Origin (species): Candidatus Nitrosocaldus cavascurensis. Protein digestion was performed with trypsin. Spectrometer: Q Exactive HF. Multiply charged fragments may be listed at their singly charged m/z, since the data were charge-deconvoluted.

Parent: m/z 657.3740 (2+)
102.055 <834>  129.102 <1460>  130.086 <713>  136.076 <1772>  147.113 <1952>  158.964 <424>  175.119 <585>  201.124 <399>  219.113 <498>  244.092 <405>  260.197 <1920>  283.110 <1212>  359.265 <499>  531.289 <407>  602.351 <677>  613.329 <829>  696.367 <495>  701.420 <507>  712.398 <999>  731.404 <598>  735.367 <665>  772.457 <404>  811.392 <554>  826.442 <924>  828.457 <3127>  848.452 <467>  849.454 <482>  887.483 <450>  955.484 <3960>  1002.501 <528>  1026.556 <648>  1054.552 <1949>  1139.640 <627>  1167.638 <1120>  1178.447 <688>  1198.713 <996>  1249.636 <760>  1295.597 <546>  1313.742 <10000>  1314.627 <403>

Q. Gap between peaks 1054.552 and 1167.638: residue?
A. A gap of 113.086 fits leucine or isoleucine (L/I), residue mass 113.084.

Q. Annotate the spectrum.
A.
  147.113 y1
  260.197 y2
  359.265 y3
  602.351 y5
  701.420 y6
  1198.713 y10
  613.329 b5
  712.398 b6
  826.442 b7
  955.484 b8
  1054.552 b9
  1167.638 b10
  129.102 y1-H2O
  130.086 y1-NH3
  1026.556 a9
  1139.640 a10
  1313.742 prec
  102.055 immonium E

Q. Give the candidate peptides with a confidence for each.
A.
#1 DRDLIVNEVLK (confidence 0.99)

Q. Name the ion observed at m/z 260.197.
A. The peak at m/z 260.197 is the ion y2, which here means the last 2 residues (LK), charge 1+.

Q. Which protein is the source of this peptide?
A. Peptide/opine/nickel ABC uptake transporter, substrate-binding protein (NCAV_0776, A0A2K5AQR5), residues 130 to 140.